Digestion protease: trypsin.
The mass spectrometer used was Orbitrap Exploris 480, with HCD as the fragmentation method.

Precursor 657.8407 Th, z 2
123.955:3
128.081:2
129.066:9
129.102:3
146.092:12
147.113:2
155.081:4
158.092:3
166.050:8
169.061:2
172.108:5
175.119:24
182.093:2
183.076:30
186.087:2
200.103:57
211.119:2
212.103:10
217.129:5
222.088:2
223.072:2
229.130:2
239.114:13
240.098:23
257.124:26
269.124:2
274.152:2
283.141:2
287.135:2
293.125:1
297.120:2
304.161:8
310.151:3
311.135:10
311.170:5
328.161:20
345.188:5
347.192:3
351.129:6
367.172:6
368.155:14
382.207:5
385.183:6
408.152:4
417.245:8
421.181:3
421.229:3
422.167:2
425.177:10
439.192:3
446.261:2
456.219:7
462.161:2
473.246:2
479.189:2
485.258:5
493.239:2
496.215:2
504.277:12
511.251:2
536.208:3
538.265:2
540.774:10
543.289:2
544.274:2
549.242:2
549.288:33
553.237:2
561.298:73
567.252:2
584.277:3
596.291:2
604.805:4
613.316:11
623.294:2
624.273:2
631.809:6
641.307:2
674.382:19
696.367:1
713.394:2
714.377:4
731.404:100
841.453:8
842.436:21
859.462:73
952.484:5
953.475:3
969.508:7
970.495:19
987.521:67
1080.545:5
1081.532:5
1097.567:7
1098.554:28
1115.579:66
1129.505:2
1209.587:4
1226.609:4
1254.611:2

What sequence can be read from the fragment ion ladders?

Precursor m/z = 657.8407, charge = 2+, neutral mass = 1313.667 Da.

Take water plus a proton (19.018) as the start and read the y series from the C-terminus:
y1 175.119: +156.101 = R
y2 304.161: +129.042 = E
y3 417.245: +113.084 = L/I
y4 504.277: +87.032 = S
y5 561.298: +57.021 = G
y6 674.382: +113.084 = L/I
y7 731.404: +57.022 = G
y8 859.462: +128.058 = Q
y9 987.521: +128.059 = Q
y10 1115.579: +128.058 = Q
MH+ minus the last y ion: 199.10 = possibly A + Q (order not shown)

Take a proton (1.007) as the start and read the b series from the N-terminus:
b2 200.103: +199.096 = possibly A + Q (order not shown)
b3 328.161: +128.058 = Q
b4 456.219: +128.058 = Q
b5 584.277: +128.058 = Q

Putting the steps together: <199.096>QQQGLGSLER. This is not a full sequence. L = Leu or Ile.

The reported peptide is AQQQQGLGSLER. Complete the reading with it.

Gap 199.096 -> AQ (199.096)
Whole peptide: calculated 1313.669 Da, measured 1313.667.

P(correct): 99%
Explained peaks:
158.092,y1-NH3
172.108,a2
175.119,y1
182.093,b2-H2O
183.076,b2-NH3
186.087,internal QG
200.103,b2
229.130,internal QQ-CO
257.124,internal QQ
287.135,y2-NH3
304.161,y2
310.151,b3-H2O
311.135,b3-NH3
328.161,b3
385.183,internal QQQ
417.245,y3
421.229,y8-H2O++
439.192,b4-NH3
456.219,b4
485.258,y9-H2O++
504.277,y4
543.289,y5-H2O
544.274,y5-NH3
549.288,y10-H2O++
561.298,y5
567.252,b5-NH3
584.277,b5
613.316,y11-H2O++
623.294,b6-H2O
624.273,b6-NH3
674.382,y6
713.394,y7-H2O
714.377,y7-NH3
731.404,y7
841.453,y8-H2O
842.436,y8-NH3
859.462,y8
969.508,y9-H2O
970.495,y9-NH3
987.521,y9
1097.567,y10-H2O
1098.554,y10-NH3
1115.579,y10
1226.609,y11-NH3